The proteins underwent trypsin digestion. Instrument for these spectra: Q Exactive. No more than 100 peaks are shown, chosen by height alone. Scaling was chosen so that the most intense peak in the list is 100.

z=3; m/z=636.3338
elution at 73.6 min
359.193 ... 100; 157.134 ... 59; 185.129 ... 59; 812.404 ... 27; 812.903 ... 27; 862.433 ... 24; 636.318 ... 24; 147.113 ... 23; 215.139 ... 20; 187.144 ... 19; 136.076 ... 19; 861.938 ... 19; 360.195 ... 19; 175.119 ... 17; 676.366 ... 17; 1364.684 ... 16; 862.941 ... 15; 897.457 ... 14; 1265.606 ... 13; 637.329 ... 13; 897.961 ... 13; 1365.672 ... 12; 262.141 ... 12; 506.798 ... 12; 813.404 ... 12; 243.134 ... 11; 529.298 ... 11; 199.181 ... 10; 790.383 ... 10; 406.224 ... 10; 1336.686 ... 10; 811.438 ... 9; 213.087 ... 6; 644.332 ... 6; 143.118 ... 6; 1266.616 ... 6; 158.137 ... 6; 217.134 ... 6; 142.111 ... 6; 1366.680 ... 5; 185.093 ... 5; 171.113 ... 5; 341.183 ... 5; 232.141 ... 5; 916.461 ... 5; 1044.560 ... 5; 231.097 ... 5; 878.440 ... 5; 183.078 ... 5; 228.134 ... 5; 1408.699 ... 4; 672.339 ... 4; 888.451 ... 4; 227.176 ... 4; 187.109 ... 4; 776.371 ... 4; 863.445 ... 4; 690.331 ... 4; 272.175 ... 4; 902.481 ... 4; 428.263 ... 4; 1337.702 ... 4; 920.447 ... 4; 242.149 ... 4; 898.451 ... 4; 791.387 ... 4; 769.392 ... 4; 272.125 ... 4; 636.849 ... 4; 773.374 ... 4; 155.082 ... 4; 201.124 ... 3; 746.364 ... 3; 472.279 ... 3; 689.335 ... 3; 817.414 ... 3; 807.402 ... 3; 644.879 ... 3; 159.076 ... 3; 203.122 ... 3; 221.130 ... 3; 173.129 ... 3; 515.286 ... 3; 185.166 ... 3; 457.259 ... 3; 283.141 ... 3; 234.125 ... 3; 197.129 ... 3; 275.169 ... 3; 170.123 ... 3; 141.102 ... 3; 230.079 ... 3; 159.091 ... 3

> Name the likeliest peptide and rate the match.
LAVSNRPYQAMFGLPDK, 99%

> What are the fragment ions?
Y immonium at 136.076; internal-AV-CO at 143.118; y1 at 147.113; a2 at 157.134; a2 13C at 158.137; internal-AV at 171.113; internal-PD-CO at 185.093; b2 at 185.129; internal-VS at 187.109; internal-PD at 213.087; y2 at 262.141; y3-H2O at 341.183; y3 at 359.193; y3 13C at 360.195; y4 at 472.279; b9++ at 515.286; y5 at 529.298; y6 at 676.366; y7-NH3 at 790.383; y7-NH3 13C at 791.387; y7 at 807.402; y14++ at 812.404; y14++ 13C at 812.903; y14++ 13C2 at 813.404; y15++ at 861.938; y15++ 13C at 862.433; y15++ 13C2 at 862.941; y15++ 13C3 at 863.445; y8 at 878.440; y16-H2O++ at 888.451; y16++ at 897.457; y16++ 13C at 897.961

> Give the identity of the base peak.
At m/z 359.193 the ion is y3, which denotes the last 3 residues (PDK), charge 1+.

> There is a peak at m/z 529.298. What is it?
m/z: 529.298 | Ion: y5 | Description: the last 5 residues (GLPDK), charge 1+

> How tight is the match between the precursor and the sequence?
The computed m/z is 636.3330; the error is therefore +1.3 ppm.